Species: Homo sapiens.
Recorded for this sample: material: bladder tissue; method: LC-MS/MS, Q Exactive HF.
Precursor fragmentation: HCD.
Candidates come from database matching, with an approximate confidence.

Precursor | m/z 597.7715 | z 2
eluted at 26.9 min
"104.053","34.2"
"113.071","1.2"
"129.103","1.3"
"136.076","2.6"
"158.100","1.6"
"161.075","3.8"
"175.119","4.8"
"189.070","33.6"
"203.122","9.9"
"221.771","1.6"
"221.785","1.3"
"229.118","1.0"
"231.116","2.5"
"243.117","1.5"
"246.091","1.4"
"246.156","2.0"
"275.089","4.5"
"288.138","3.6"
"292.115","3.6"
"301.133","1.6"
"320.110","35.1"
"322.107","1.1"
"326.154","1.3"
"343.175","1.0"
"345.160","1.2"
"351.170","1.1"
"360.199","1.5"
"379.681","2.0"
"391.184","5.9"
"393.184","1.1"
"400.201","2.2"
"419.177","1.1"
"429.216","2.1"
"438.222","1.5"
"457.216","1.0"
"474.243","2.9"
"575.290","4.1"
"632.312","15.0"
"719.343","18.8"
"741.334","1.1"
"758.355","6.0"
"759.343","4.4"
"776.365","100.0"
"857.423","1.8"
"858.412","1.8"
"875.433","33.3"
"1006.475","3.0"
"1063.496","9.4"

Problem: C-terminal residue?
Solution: Arginine, i.e. R.

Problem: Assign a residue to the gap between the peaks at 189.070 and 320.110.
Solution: With a residue mass of 131.040, methionine (M) matches the gap of 131.040.

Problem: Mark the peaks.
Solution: y1 175.119; y2 246.156; y3 360.199; y4 474.243; y5 575.290; y6 632.312; y7 719.343; y8 776.365; y9 875.433; y9(2+) 438.222; y10 1006.475; y11 1063.496; b2 189.070; b3 320.110; b4 419.177; y3-NH3 343.175; y4-NH3 457.216; y7-H2O(2+) 351.170; y8-H2O 758.355; y8-NH3 759.343; y8-H2O(2+) 379.681; y9-H2O 857.423; y9-NH3 858.412; y9-H2O(2+) 429.216; a2 161.075; a3 292.115; a4 391.184; internal MV-CO 203.122; internal MV 231.116; internal GMV 288.138; internal GMVG 345.160; imm. M 104.053

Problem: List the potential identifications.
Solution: MGMVGSGTNNAR
Confidence: high, 99%

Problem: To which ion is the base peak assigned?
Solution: Ion y8 is the peak at m/z 776.365: the last 8 residues (GSGTNNAR), charge 1+.